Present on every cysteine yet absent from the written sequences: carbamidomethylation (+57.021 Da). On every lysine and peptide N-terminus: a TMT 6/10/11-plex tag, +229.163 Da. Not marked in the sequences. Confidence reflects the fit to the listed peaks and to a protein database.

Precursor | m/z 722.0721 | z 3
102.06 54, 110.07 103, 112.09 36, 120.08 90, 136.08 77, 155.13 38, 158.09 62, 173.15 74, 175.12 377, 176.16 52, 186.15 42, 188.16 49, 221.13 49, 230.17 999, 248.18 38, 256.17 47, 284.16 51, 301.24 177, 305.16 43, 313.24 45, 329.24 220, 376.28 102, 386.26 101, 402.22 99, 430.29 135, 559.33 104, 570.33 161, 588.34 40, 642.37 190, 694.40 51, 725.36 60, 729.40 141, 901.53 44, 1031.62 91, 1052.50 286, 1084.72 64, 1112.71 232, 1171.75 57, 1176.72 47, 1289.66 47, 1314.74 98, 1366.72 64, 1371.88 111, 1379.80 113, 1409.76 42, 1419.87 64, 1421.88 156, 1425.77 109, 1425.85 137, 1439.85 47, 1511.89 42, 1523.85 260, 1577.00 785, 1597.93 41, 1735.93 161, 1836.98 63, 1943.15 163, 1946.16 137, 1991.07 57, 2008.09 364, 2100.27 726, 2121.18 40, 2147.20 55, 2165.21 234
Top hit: VTPDLKPTEASSSAFR
Confidence: 0.99
PTMs: only the fixed ones | Monoisotopic mass: 2163.1941 Da | Bonds covered: 8 of 15 | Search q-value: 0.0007 | Source protein: Nuclear factor related to kappa-B-binding protein (NFRKB, Q6P4R8) | Residues: 1044-1059 | Neutral mass: 2163.194 Da
Fragment annotation:
  102.06 immonium E
  112.09 immonium R-NH3
  120.08 immonium F
  158.09 y1-NH3
  175.12 y1
  230.17 intact tag
  301.24 a1
  305.16 y2-NH3
  329.24 b1
  430.29 b2
  642.37 b4
  725.36 y7
  1052.50 y10
  1084.72 a6
  1112.71 b6
  1409.76 y11
  1439.85 b9
  1597.93 b11

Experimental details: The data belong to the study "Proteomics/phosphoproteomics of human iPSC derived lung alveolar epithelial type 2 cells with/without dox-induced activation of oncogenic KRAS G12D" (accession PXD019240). organism=Homo sapiens. Conditions of this sample: strain: iPSC line with NKX2-1 GFP and SFTPC tdTomato reporters; material: iPSC-derived alveolar epithelial type 2 cells; genotype: doxycycline-inducible KRAS G12D in AAVS1; extract: whole proteome; tmt mix: doxycycline vs vehicle. Cleaved with trypsin. The instrument was Q Exactive HF-X. Where isotope peaks gave a fragment's charge, it was converted to its singly charged m/z.